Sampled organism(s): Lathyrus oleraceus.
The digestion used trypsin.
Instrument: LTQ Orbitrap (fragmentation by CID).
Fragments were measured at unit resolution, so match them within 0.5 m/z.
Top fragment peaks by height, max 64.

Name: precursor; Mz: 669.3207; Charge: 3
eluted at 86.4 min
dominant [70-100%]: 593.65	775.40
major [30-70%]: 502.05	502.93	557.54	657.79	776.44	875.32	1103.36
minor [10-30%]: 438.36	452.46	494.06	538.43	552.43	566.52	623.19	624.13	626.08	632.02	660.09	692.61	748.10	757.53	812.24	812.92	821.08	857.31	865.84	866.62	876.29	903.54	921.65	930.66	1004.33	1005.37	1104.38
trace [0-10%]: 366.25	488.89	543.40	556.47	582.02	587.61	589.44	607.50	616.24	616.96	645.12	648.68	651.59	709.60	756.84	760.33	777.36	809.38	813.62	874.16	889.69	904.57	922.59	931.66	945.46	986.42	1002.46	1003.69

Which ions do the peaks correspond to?
589.44 y5 | 775.40 y7 | 903.54 y8 | 452.46 y8^2 | 1002.46 y9 | 566.52 y10^2 | 624.13 y11^2 | 692.61 y12^2 | 756.84 y13^2 | 821.08 y14^2 | 889.69 y15^2 | 593.65 y15^3 | 366.25 b3 | 623.19 b5 | 760.33 b6 | 875.32 b7 | 438.36 b7^2 | 1004.33 b8 | 502.93 b8^2 | 1103.36 b9 | 552.43 b9^2 | 616.24 b10^2 | 709.60 b12^2 | 809.38 b14^2 | 865.84 b15^2 | 930.66 b16^2 | 986.42 b8-H2O | 543.40 b9-H2O^2 | 502.05 y9^2 or y4 | 776.44 y7 M+1 | 876.29 b7 M+1 | 904.57 y8 M+1 | 1005.37 b8 M+1 | 1104.38 b9 M+1

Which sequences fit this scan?
#1 [Acetyl]-ADHQEHDEVKGESLLEK	99%